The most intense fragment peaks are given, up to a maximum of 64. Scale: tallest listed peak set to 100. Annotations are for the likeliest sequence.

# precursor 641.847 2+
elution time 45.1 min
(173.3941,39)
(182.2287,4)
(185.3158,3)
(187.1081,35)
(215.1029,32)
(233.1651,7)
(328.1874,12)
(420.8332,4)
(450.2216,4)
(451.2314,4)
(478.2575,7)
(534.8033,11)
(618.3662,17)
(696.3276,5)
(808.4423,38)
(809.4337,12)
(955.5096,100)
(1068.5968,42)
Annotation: no assignments
Possible sequences: none found
Measured neutral mass: 1281.679 Da

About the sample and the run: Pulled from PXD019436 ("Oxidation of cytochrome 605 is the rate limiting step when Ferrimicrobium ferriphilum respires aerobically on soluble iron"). The biological source of the sample is Ferrimicrobium acidiphilum DSM 19497. Sample conditions: run type: fraction series; strain: DSM 19497; material: cells; fraction: basic reverse phase fraction 07. Cleavage enzyme: trypsin. Spectra from Orbitrap Fusion, fragmentation method HCD.